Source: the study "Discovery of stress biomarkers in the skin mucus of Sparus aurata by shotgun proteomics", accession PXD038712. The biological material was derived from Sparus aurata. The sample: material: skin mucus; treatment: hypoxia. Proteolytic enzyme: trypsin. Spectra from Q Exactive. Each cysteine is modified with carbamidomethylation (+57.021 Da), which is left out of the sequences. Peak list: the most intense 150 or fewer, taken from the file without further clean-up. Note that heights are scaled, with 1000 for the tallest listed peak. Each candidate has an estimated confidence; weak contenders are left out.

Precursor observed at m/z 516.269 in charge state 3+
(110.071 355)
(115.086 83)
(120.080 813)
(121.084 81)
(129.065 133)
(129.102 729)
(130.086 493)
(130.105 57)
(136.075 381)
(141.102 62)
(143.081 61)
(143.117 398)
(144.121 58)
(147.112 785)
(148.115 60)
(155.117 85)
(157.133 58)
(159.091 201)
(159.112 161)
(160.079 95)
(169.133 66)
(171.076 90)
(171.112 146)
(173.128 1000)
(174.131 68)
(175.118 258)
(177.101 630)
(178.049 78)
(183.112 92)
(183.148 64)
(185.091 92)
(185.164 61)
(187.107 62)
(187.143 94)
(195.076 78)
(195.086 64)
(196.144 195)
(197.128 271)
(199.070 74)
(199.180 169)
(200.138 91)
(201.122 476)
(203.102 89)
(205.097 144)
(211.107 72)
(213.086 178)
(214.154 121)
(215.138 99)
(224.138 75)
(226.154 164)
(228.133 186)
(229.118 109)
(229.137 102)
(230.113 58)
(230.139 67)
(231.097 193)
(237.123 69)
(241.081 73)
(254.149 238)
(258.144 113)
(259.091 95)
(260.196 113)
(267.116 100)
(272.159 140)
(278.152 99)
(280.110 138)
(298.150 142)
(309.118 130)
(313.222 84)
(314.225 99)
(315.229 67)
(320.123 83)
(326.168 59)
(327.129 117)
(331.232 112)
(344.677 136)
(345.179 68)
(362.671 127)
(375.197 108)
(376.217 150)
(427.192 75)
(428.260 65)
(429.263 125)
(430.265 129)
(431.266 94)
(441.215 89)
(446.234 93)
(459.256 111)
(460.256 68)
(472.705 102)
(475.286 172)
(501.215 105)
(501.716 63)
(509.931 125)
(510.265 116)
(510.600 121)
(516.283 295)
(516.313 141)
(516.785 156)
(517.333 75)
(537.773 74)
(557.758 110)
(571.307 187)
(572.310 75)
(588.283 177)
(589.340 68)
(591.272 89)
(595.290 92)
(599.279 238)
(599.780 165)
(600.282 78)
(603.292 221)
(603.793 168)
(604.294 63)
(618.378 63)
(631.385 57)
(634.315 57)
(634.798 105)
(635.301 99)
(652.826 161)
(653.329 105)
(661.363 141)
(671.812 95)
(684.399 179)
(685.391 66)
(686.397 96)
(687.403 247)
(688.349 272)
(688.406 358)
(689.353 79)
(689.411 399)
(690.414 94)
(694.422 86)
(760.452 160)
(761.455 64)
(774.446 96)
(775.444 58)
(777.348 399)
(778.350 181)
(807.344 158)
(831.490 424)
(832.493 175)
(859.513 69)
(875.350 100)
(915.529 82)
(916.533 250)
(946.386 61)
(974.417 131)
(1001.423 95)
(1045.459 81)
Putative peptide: QIVMERDEVDAIK via the M+1 peak
Confidence: 80%
Precursor neutral mass: 1545.785 Da (M+1 peak)
Labelled peaks: 129.102 [y1-18]; 130.086 [y1-17]; 130.105 [y1-18+i]; 147.112 [y1]; 148.115 [y1+i]; 214.154 [a2]; 224.138 [b2-18]; 260.196 [y2]; 313.222 [a3]; 331.232 [y3]; 509.931 [parent-18^3]; 510.265 [parent-18^3+i]; 510.600 [parent-18^3+2i]; 537.773 [y9^2]; 599.279 [b10-18^2]; 599.780 [b10-18^2+i]; 600.282 [b10-18^2+2i]; 603.292 [y10^2]; 603.793 [y10^2+i]; 604.294 [y10^2+2i]; 634.798 [b11-18^2]; 635.301 [b11-18^2+i]; 652.826 [y11^2]; 653.329 [y11^2+i]